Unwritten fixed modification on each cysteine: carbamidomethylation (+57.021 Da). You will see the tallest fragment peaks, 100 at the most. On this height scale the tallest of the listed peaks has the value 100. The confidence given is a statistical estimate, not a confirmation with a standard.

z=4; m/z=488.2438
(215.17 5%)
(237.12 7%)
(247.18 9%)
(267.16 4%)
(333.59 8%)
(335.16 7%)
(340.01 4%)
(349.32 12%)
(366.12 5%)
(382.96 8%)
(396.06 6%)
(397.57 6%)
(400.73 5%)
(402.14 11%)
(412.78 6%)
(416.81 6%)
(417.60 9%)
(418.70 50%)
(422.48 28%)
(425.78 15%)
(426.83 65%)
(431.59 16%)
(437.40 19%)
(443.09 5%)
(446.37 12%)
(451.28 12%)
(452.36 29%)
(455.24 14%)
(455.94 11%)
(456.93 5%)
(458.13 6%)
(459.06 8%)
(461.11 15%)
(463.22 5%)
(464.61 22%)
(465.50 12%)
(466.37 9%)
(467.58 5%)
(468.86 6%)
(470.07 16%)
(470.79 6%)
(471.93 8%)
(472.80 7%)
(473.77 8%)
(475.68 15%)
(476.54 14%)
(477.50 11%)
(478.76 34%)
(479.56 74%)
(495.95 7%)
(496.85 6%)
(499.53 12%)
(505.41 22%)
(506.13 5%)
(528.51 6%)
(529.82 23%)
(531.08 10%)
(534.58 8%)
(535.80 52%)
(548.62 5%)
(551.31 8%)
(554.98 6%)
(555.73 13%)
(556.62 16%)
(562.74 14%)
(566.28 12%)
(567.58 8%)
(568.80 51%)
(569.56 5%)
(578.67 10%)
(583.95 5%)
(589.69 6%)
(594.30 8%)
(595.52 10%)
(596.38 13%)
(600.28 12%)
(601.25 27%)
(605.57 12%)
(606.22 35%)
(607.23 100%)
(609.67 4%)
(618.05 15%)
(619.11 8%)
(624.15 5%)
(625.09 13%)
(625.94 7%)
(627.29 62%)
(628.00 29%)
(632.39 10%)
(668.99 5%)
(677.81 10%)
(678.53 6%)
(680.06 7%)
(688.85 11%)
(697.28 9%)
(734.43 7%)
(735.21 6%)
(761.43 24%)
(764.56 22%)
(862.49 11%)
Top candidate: MDVHITPGTHASEHAVNK(+6.02) - very strong
Elemental formula: C76[13C]6H130N26O27S
Precursor error: -3.1 ppm
Explained intensity: 28%
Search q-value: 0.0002
Protein: Cytosolic iron-sulfur assembly component 2B (Ciao2b, Q9D187)
Organism: Mus musculus
Peak assignments: 267.16 = y2; 366.12 = y3; 437.40 = y4; 627.29 = y12²⁺; 418.70 = y12³⁺; 677.81 = y13²⁺; 734.43 = y14²⁺; 535.80 = y15³⁺; 568.80 = y16³⁺; 607.23 = y17³⁺; 247.18 = b2; 596.38 = b5; 697.28 = b6; 688.85 = b13²⁺; 349.32 = b6²⁺ or y3-NH3

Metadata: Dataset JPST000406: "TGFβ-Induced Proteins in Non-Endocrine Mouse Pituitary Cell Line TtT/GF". The specimen is from Mus musculus. The study asks which proteins are induced by TGFβ in the mouse pituitary cell line TtT/GF, which has folliculostellate and pericyte-like properties. SILAC was used: vehicle-treated cells in light medium were mixed with heavy-labelled cells treated with TGFβ or with the TGFβ receptor I inhibitor SB431542, in three experiments, with fractionated samples measured twice. Experimental condition: strain: TtT/GF; material: cultured cells; silac mix: vehicle (light) and TGFβ (heavy); fraction: fraction 14. The protein sample was treated with trypsin for digestion. What were the spectra measured on? LTQ Orbitrap. The fragment scans are low resolution (about ±0.5 m/z).